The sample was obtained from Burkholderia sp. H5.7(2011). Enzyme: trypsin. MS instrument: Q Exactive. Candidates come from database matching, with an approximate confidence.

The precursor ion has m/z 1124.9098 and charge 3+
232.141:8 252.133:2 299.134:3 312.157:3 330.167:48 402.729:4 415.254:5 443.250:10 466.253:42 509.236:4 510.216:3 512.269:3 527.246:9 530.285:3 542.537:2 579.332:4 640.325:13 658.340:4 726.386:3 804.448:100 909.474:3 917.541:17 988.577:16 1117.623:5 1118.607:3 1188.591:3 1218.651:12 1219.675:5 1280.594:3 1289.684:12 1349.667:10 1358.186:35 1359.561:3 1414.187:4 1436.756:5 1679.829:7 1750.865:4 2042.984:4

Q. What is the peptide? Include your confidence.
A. TLDLSKPATAGYLSGFANEFATEALPGALPHGR, 0.99

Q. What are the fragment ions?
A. 232.141 y2+ +GR, 466.253 y4+ +PH, 579.332 y5+ +L, 804.448 y8+ +PGA, 402.729 y8++, 917.541 y9+ +L, 988.577 y10+ +A, 1117.623 y11+ +E, 1289.684 y13+ +AT, 1436.756 y14+ +F, 1679.829 y16+ +NE, 1750.865 y17+ +A, 1358.186 y27++, 330.167 b3+ +TLD, 443.250 b4+ +L, 530.285 b5+ +S, 1218.651 b12+, 1349.667 y27-NH3++, 312.157 b3-H2O+, 512.269 b5-H2O+, 415.254 a4+

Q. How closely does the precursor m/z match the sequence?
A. The mass error is -2.2 ppm, as the calculated m/z is 1124.9123.

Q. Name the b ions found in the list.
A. b3, b4, b5 and b12.

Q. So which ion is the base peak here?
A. Assignment for m/z 804.448: y8+, i.e. the last 8 residues (PGALPHGR), charge 1+.

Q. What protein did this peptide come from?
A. Homogentisate 1,2-dioxygenase (hmgA, A0AAU8U9F9, Burkholderia ubonensis), residues 2 to 34; it is shared, with other genes numbering 1.